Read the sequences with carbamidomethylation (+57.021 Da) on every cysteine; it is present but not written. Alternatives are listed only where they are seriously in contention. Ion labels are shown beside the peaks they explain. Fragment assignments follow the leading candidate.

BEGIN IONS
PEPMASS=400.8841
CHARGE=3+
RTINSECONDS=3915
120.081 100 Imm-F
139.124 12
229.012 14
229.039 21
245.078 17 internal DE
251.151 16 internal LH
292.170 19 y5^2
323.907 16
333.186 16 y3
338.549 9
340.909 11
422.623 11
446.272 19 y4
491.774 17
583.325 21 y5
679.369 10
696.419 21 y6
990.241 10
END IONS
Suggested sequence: FDELLHLASR
How sure: high
Modified residues: none | Explained intensity: 63% | Bond coverage: 4 of 9 | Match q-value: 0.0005 | Protein match: 4'-phosphopantetheine phosphatase (PANK4, Q9NVE7) | Location: 235-244 | Protein's organism: Homo sapiens | Order not shown by the fragments: F1-L4, A8-R10

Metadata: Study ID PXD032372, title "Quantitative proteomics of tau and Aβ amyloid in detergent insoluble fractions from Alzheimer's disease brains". organism=Homo sapiens. Conditions of this sample: material: frontal cortex; clinical group: Alzheimer's disease. Digested with trypsin. The fragmentation method was HCD, and the measurements were made on Orbitrap Eclipse.